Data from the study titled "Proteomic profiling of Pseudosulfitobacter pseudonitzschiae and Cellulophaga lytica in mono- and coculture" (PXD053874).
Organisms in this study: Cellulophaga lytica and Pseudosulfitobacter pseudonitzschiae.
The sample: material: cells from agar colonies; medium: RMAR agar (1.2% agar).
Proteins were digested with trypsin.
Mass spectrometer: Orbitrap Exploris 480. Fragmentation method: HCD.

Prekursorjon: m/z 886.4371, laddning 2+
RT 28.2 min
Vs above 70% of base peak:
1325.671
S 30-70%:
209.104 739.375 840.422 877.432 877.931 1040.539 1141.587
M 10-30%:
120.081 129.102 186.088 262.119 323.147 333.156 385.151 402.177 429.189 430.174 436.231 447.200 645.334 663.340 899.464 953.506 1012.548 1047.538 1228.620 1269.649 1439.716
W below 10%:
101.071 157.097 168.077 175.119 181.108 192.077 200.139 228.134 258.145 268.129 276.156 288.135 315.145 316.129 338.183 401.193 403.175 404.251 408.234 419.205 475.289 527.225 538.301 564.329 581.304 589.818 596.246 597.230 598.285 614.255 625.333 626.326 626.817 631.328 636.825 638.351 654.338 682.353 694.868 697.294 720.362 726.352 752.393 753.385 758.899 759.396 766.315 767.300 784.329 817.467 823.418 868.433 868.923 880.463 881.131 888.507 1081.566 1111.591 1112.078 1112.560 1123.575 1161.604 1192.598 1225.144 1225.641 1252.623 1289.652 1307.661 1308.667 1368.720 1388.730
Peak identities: 175.119 y1 +R, 338.183 y2 +Y, 538.301 y4 +SI, 625.333 y5 +S, 682.353 y6 +G, 739.375 y7 +G, 840.422 y8 +T, 953.506 y9 +I, 1040.539 y10 +S, 1141.587 y11 +T, 1228.620 y12 +S, 1325.671 y13 +P, 663.340 y13 2+, 1439.716 y14 +N, 720.362 y14 2+, 186.088 b2 +QG, 333.156 b3 +F, 447.200 b4 +N, 1123.575 y11-H2O, 1307.661 y13-H2O, 654.338 y13-H2O 2+, 168.077 b2-H2O, 315.145 b3-H2O, 316.129 b3-NH3, 429.189 b4-H2O, 430.174 b4-NH3, 527.225 b5-NH3, 614.255 b6-NH3, 101.071 a1, 419.205 a4, 877.432 prec-H2O 2+, 877.931 prec-NH3 2+, 262.119 internal FN, 120.081 imm. F, 1308.667 y13-H2O M+1
Match: QGFNPSTSITGGSSIYR
Certainty: very strong
Modifications: none
Chemical formula: C76H118N22O27
Monoisotopic mass: 1770.8537 Da
Intensity explained: 62%
Bond coverage: 14 of 16
From protein: TonB-dependent receptor plug (Celly_0667, F0RBA0)
Taxon: Cellulophaga lytica
Precursor neutral mass: 1770.860 Da
Order taken from the database: Q1-G2, S14-I15
Likely co-fragmented peptide: AHNIKPGVATGDQVQEIFNYAKEK/3 at m/z 886.46, with 209.104 b2, 276.156 y2, 323.147 b3, 404.251 y3, 436.231 b4, 475.289 y4, 564.329 b5, 638.351 y5, 752.393 y6, 817.467 b8, 888.507 b9, 899.464 y7, 1012.548 y8, 1161.604 b12, 1269.649 y10, 1368.720 y11, 1388.730 b14